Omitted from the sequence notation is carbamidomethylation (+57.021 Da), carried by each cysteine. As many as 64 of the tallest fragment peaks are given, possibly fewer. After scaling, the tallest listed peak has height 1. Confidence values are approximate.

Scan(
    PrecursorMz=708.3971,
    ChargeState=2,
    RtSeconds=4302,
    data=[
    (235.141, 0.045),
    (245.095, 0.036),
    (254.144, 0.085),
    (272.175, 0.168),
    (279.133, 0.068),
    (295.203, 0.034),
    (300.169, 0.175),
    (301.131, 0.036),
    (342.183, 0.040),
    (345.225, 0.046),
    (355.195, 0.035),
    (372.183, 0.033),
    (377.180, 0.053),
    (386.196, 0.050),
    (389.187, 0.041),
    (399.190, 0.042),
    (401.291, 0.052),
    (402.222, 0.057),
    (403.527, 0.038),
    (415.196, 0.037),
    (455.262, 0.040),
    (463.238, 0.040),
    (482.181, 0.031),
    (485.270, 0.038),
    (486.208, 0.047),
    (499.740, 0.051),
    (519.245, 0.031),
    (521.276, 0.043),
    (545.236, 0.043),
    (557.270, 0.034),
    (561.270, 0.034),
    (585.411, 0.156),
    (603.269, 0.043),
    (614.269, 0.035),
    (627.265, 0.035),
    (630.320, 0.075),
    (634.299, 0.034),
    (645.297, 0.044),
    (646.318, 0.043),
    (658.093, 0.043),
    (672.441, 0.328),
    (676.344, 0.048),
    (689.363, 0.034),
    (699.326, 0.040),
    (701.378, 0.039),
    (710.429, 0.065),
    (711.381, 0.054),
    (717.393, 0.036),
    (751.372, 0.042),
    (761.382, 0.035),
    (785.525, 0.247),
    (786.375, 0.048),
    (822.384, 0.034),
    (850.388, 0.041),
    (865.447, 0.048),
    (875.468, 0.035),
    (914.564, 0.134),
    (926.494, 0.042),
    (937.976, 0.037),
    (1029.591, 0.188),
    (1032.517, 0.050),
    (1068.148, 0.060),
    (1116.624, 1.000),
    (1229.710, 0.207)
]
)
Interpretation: WLSDELSAILLR - 0.99
Chemical formula: C65H106N16O19 | Error: -1.7 ppm | Explained intensity: 53% | Bond coverage: 8 of 11 | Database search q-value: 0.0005 | Precursor neutral mass: 1414.780 Da | Order not fixed by the main ion series: A8-I9, L10-R12
Matched peaks: 272.18: a2 | 300.17: b2 | 401.29: y3 | 585.41: y5 | 672.44: y6 | 785.53: y7 | 914.56: y8 | 1029.59: y9 | 1116.62: y10 | 1229.71: y11

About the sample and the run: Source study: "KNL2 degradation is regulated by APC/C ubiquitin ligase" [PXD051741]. The sample originates from Arabidopsis thaliana. Sample details: extract: IgG bead affinity purification, in-gel tryptic digest. Digestion: trypsin. Acquisition was done on maXis.